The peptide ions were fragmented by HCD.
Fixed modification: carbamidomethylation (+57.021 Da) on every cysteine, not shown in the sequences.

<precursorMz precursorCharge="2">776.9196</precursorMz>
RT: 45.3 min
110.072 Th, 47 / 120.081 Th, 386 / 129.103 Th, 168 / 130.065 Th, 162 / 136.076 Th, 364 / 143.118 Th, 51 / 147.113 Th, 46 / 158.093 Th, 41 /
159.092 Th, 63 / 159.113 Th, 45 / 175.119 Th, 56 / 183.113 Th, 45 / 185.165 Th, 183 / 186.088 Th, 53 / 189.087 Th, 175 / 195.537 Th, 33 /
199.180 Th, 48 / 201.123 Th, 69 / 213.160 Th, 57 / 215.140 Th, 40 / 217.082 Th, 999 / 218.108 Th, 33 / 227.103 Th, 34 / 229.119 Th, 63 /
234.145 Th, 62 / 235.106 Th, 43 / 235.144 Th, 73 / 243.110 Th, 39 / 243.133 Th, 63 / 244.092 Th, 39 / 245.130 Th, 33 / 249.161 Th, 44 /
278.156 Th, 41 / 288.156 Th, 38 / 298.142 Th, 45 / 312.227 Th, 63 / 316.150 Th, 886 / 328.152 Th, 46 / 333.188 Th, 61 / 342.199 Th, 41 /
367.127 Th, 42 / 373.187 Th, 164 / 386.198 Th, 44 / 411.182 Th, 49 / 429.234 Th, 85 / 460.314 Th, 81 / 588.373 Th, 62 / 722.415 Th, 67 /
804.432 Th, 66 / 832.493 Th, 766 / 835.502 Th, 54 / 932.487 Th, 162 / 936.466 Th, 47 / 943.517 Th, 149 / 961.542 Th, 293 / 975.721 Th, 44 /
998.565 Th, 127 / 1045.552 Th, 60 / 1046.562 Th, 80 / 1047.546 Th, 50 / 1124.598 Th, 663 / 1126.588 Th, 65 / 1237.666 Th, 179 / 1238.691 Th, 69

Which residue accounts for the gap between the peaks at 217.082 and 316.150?
Subtraction gives 99.068, which matches the residue mass of valine (V) (99.068).

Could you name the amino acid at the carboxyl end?
K = lysine.

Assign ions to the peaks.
[(147.113, "y(1) +K"), (234.145, "y(2) +S"), (460.314, "y(4) +LL"), (588.373, "y(5) +Q"), (832.493, "y(7) +PF"), (961.542, "y(8) +E"), (1124.598, "y(9) +Y"), (217.082, "b(2) +SE"), (316.150, "b(3) +V"), (429.234, "b(4) +I"), (129.103, "y(1)-H2O"), (943.517, "y(8)-H2O"), (298.142, "b(3)-H2O"), (189.087, "a(2)"), (288.156, "a(3)"), (183.113, "int. LS-H2O"), (185.165, "int. VI-CO"), (201.123, "int. LS"), (213.160, "int. VI"), (227.103, "int. EP"), (229.119, "int. EV"), (245.130, "int. PF"), (373.187, "int. PFQ"), (120.081, "imm(F)"), (136.076, "imm(Y)")]

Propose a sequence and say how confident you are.
SEVIYEPFQLLSK 99%

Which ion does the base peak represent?
The ion b(2) accounts for m/z 217.082: the first 2 residues (SE), charge 1+.

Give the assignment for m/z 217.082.
That peak, m/z 217.082, is b(2): the first 2 residues (SE), charge 1+.

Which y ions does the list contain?
y1, y2, y4, y5, y7, y8 and y9.

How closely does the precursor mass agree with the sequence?
The error is +4.0 ppm, given a calculated m/z of 776.9165.